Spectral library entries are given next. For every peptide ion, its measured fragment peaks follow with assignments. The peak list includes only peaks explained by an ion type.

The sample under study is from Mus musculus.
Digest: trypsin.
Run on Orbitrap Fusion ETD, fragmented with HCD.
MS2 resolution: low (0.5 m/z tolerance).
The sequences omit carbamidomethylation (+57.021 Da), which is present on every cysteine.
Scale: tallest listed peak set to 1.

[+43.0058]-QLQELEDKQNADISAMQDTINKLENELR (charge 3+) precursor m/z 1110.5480
1338.6|1.00 y23 2+
773.4|0.79 y6
172.1|0.73 b1
542.3|0.73 b4
1395.2|0.72 y24 2+
1053.7|0.64 y27 3+
1216.4|0.64 y21 2+
1152.4|0.59 y20 2+
615.5|0.54 y10 2+
1088.5|0.53 y19 2+
838.3|0.52 y14 2+
930.3|0.46 y24 3+
1230.0|0.44 y10
660.4|0.39 y5
938.2|0.39 y16 2+
285.2|0.35 b2
854.9|0.35 b15-H2O 2+
531.4|0.33 y4
995.5|0.33 y17 2+
Reliability: probable, 90%

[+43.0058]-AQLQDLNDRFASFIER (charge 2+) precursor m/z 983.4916
975.3|1.00 precursor-NH3 2+
684.7|0.35 y11 2+
513.5|0.24 y8 2+
175.1|0.12 y1
243.1|0.05 b2
722.4|0.03 y6
1025.6|0.03 y8
869.5|0.02 y7
926.4|0.02 y15 2+
1237.7|0.02 y10-NH3
Reliability: probable, 85%

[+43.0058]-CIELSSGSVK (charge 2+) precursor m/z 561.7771
204.0|1.00 b1
806.5|0.86 y8
919.5|0.81 y9
677.5|0.64 y7
564.4|0.60 y6
176.1|0.52 a1
317.1|0.32 b2
246.2|0.32 y2
807.4|0.24 y8 13C
920.5|0.21 y9 13C
477.3|0.20 y5
788.5|0.18 y8-H2O
446.2|0.17 b3
390.3|0.12 y4
678.5|0.11 y7 13C
147.1|0.10 y1
565.4|0.08 y6 13C
333.3|0.07 y3
129.2|0.06 y1-H2O
659.4|0.05 y7-H2O
901.6|0.05 y9-H2O
546.4|0.05 y6-H2O
531.3|0.05 a4
559.3|0.04 b4
418.2|0.04 a3
229.2|0.03 y2-NH3
228.2|0.03 y2-H2O
Reliability: probable, 90%